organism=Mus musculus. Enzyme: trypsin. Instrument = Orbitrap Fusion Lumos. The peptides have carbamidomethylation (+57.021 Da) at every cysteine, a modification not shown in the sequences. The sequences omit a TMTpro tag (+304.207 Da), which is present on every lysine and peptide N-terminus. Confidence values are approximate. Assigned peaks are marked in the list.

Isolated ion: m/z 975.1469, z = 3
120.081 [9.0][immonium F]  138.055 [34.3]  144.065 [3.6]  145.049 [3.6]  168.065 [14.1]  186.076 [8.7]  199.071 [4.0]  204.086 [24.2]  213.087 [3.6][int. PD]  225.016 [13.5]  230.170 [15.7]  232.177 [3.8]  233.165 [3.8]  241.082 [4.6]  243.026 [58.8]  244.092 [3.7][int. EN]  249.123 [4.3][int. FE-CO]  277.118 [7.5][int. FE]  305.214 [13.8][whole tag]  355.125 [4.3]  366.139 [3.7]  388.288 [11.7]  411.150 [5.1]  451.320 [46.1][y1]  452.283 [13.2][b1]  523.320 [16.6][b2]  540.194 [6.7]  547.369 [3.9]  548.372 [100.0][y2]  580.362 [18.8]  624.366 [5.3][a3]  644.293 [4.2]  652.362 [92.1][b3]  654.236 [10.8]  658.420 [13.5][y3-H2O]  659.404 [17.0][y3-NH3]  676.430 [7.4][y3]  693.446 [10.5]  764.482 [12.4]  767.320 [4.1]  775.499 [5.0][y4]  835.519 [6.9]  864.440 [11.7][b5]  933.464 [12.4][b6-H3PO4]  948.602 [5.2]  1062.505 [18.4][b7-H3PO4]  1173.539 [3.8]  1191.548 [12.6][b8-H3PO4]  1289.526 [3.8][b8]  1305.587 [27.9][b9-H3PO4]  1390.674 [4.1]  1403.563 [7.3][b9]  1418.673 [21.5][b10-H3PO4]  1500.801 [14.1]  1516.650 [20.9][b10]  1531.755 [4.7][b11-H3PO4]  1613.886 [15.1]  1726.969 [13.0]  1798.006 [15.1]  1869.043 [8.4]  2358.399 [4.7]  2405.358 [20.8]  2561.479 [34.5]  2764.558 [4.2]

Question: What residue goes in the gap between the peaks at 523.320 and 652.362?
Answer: The gap comes to 129.042. The residue that fits is glutamate (E), residue mass 129.043.

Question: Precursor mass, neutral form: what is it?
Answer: Applying (m/z − 1.00728) × 3 yields 2922.419 Da.

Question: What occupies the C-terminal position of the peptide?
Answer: K (lysine).

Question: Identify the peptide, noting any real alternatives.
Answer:
- FAEPDS(ph)EENILFEENVQPK (confidence 99%)

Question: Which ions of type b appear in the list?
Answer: b1, b2, b3, b5, b8, b9 and b10.

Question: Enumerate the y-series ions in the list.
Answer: y1, y2, y3 and y4.

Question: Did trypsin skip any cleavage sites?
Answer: Missed sites: 0.